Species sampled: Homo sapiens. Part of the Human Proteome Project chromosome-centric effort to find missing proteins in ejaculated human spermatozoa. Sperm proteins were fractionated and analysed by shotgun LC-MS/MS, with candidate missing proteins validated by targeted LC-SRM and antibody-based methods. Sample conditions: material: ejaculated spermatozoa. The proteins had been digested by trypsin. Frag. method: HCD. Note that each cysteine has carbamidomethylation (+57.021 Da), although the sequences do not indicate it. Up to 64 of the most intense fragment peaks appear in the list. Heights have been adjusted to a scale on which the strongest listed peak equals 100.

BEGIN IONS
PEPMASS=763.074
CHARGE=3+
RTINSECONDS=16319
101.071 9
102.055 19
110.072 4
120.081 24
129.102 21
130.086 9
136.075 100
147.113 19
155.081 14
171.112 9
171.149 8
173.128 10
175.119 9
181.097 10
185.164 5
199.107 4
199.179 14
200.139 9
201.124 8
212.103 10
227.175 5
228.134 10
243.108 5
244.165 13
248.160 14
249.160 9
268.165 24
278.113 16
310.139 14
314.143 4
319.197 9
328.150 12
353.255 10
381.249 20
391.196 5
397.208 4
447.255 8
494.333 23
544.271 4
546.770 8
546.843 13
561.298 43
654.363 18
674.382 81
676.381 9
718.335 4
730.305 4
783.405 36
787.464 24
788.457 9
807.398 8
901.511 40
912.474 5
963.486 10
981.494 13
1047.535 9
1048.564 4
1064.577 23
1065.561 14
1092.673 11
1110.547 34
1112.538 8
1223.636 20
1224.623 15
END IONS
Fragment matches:
| m/z | ion |
|---|---|
| 147.113 | y1 +K |
| 248.160 | y2 +T |
| 319.197 | y3 +A |
| 447.255 | y4 +Q |
| 561.298 | y5 +N |
| 674.382 | y6 +L |
| 787.464 | y7 +I |
| 901.511 | y8 +N |
| 1064.577 | y9 +Y |
| 155.081 | b2 +PG |
| 268.165 | b3 +L |
| 381.249 | b4 +L |
| 494.333 | b5 +L |
| 654.363 | b6 +C |
| 783.405 | b7 +E |
| 1110.547 | b10 +PTE |
| 1223.636 | b11 +L |
| 129.102 | y1-H2O |
| 130.086 | y1-NH3 |
| 544.271 | y5-NH3 |
| 963.486 | b9-H2O |
| 353.255 | a4 |
| 171.112 | internal-GL |
| 181.097 | internal-PT-H2O |
| 199.107 | internal-PT |
| 199.179 | internal-LL-CO |
| 200.139 | internal-NI-CO |
| 227.175 | internal-LL |
| 228.134 | internal-NI |
| 243.108 | internal-NQ |
| 278.113 | internal-YN |
| 310.139 | internal-EPT-H2O |
| 314.143 | internal-NQA |
| 328.150 | internal-EPT |
| 391.196 | internal-LYN |
| 718.335 | internal-PTELYN |
| 101.071 | immonium Q |
| 102.055 | immonium E |
| 136.075 | immonium Y |
Candidates: {"PGLLLCEPTELYNILNQATK": "almost certain, 99%"}
PTMs: only the fixed ones
Formula: C102H167N25O32S
Monoisotopic mass: 2286.1930 Da
Matched intensity: 76%
Bond coverage: 16 of 19
Organism: Homo sapiens
Precursor neutral mass: 2286.200 Da
Stretches of unproven order: P1-G2, P8-E10